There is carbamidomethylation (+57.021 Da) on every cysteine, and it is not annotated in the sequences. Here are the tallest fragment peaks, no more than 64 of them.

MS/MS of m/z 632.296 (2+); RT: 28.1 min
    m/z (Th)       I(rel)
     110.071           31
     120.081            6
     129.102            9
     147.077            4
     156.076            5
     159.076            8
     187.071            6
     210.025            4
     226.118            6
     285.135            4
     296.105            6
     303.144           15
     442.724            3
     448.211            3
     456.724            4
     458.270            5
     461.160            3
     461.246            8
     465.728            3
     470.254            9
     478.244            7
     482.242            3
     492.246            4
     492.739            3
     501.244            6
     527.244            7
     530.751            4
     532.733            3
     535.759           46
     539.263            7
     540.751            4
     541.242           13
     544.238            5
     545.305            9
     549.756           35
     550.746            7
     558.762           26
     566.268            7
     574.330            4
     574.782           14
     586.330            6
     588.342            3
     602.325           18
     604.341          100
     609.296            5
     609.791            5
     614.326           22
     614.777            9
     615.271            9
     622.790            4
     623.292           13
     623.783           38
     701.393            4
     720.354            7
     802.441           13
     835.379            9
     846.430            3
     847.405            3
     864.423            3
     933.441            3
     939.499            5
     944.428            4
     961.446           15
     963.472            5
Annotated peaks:
| m/z | ion |
|---|---|
| 623.78 | precursor-NH3 2+ |
| 549.76 | b9 2+ |
| 110.07 | immonium H |
| 961.45 | b8 |
| 303.14 | y2 |
| 574.78 | y9 2+ |
| 541.24 | b9-NH3 2+ |
| 623.29 | precursor-H2O 2+ |
| 835.38 | y6 |
| 159.08 | a2 |
| 566.27 | y9-NH3 2+ |
| 720.35 | y5 |
| 539.26 | y8 2+ |
| 187.07 | b2 |
| 120.08 | immonium F |
| 544.24 | b5 |
| 963.47 | y7 |
| 540.75 | b9-H2O 2+ |
| 285.14 | y2-H2O |
| 944.43 | b8-NH3 |
| 530.75 | y8-NH3 2+ |
| 482.24 | y7 2+ |
| 847.41 | b7 |
Potential peptides:
1) DANKDRFNHF, probability 99%
Molecular formula: C55H78N18O17; Calculated monoisotopic mass: 1262.5792 Da; Matched intensity: 39%; Backbone bonds with an ion: 8 of 9; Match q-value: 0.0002; From protein: Glucose-6-phosphate isomerase (GPI, P06744); Position in protein: 31-40; Residues whose order the peaks leave open: R6-F7
Probable second peptide in the scan: CYHTEVQRGL, 2+, precursor 631.80. Ions: b3 461.16, y6 701.39, y7 802.44, y8 939.50

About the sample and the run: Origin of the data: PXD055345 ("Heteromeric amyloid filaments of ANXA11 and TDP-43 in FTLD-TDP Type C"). The sample derives from Homo sapiens. Sample conditions: material: prefrontal cortex, sarkosyl-insoluble filament extract; clinical group: FTLD-TDP type C; extract: sarkosyl-insoluble, chymotrypsin digest; fraction: 2. Protease used: chymotrypsin. Instrument: Q Exactive Plus (fragmentation by HCD).